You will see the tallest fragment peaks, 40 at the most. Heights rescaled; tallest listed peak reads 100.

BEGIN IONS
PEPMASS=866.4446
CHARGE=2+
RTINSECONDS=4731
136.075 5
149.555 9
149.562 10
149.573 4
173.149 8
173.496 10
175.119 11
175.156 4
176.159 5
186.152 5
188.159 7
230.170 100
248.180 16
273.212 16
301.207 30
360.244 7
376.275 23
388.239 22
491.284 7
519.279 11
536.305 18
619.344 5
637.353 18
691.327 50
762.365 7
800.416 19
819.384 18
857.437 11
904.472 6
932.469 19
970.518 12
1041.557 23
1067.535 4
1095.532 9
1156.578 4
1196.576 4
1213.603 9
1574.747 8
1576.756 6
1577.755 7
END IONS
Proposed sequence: (+229.16)-ASMGDAGLYTC(+57.02)K(+229.16), almost certain, 99%
Modifications: a TMT 6/10/11-plex tag on the N-terminus, carbamidomethylation on C11 and a TMT 6/10/11-plex tag on K12; Elemental formula: C68[13C]8H124N16[15N]2O23S2; Calculated mass: 1730.8737 Da; Error: +0.5 ppm; Matched intensity: 81%; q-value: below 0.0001; Order not fixed by the main ion series: none
Peak identities: 136.075 Y immonium, 230.170 intact tag, 273.212 a(1), 301.207 b(1), 360.244 a(2), 376.275 y(1), 388.239 b(2), 491.284 a(3), 519.279 b(3), 536.305 y(2), 619.344 y(3)-H2O, 637.353 y(3), 691.327 b(5), 762.365 b(6), 800.416 y(4), 819.384 b(7), 857.437 parent-H2O^2, 904.472 a(8), 932.469 b(8), 970.518 y(6), 1041.557 y(7), 1067.535 a(9), 1095.532 b(9), 1156.578 y(8), 1196.576 b(10), 1213.603 y(9)

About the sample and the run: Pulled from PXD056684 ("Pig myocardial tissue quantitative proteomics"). The sample originates from Sus scrofa domesticus. enzyme=trypsin. Instrument: Orbitrap Fusion, HCD.